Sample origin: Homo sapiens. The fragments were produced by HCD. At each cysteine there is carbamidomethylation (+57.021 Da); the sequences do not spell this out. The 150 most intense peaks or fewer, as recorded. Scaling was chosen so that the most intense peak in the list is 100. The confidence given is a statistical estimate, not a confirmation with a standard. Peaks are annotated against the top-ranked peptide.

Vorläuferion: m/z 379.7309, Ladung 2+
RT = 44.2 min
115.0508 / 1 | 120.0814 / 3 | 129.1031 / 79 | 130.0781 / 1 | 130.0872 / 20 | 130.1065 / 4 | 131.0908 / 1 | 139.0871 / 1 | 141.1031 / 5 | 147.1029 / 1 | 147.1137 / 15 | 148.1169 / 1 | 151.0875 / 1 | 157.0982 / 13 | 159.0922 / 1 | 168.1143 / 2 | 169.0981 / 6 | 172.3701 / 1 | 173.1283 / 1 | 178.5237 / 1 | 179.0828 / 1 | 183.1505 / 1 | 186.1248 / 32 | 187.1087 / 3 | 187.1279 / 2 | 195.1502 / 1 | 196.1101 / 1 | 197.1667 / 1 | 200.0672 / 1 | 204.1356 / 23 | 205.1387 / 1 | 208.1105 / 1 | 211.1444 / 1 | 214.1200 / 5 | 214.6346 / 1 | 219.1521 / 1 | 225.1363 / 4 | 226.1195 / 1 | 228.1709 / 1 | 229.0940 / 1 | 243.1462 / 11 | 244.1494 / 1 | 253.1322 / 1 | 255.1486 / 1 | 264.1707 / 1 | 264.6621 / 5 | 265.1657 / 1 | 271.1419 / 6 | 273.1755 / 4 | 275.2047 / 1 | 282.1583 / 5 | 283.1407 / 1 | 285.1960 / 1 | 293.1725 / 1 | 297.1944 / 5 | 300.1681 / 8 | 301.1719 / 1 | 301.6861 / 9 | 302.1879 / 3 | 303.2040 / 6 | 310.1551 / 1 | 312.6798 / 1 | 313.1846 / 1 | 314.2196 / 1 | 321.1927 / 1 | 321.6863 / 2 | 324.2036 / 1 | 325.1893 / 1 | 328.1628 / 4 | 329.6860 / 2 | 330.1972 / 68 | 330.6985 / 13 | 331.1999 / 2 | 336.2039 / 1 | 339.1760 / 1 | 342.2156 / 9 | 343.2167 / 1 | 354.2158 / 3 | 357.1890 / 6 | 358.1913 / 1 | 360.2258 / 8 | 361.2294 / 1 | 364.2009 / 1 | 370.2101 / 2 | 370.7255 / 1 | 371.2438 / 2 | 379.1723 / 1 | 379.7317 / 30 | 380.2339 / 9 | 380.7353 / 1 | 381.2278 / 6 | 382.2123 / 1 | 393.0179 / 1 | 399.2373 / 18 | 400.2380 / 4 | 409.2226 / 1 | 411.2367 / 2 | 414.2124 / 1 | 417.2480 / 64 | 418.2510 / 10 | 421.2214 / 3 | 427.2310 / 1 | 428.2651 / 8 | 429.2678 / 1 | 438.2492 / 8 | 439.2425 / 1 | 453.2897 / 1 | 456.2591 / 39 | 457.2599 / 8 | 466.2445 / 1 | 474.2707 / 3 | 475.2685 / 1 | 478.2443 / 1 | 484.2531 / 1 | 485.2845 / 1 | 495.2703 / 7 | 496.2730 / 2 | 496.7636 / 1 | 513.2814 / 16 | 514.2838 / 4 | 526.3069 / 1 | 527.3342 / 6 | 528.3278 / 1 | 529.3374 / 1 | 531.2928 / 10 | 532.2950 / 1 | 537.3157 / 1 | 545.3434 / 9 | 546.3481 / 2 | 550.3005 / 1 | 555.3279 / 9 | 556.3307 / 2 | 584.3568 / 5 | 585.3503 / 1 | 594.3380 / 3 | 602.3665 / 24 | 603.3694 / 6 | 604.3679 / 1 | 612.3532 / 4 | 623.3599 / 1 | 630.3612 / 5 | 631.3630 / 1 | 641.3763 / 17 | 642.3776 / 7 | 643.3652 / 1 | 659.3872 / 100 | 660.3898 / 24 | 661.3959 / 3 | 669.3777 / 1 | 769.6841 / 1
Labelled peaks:
y8	659.3872
a2	129.1031
y8²⁺	330.1972
y5	417.2480
b6	456.2591
a3	186.1248
p²⁺	379.7317
y7	602.3665
y8 M+1	660.3898
y2	204.1356
y1-NH3	130.0872
b5	399.2373
y1	147.1137
y8²⁺ M+1	330.6985
b2	157.0982
internal GGK	243.1462
y5 M+1	418.2510
y7²⁺	301.6861
p²⁺ M+1	380.2339
y6	545.3434
b4	342.2156
b7	555.3279
internal GGKG	300.1681
b6-H2O	438.2492
a6	428.2651
y4	360.2258
b6 M+1	457.2599
internal GGVG	271.1419
y7 M+1	603.3694
a7	527.3342
y3	303.2040
b3	214.1200
y6-NH3²⁺	264.6621
a8	584.3568
y6²⁺	273.1755
b8	612.3532
a2 M+1	130.1065
b5 M+1	400.2380
y2-NH3	187.1087
y8 M+2	661.3959
y7²⁺ M+1	302.1879
b8-H2O	594.3380
y6 M+1	546.3481
a5	371.2438
b7 M+1	556.3307
a3 M+1	187.1279
y8-NH3²⁺	321.6863
y8²⁺ M+2	331.1999
b5-NH3	382.2123
b4 M+1	343.2167
b7-H2O	537.3157
b4-NH3	325.1893
b2-H2O	139.0871
a6 M+1	429.2678
y2 M+1	205.1387
p-H2O²⁺	370.7255
y3-H2O	285.1960
y7 M+2	604.3679
b3-H2O	196.1101
p²⁺ M+2	380.7353
a4	314.2196
y1-NH3 M+1	131.0908
b4-H2O	324.2036
y7-NH3²⁺	293.1725
internal GGKG M+1	301.1719
y4 M+1	361.2294
internal GG	115.0508
internal GGK M+1	244.1494
y6-NH3²⁺ M+1	265.1657
y1 M+1	148.1169
Assignment: VGGKGGVGK (confident)
PTMs: none
Molecular formula: C32H59N11O10
Calculated mass: 757.4446 Da
Taxon: Homo sapiens
Residues whose order the peaks leave open: none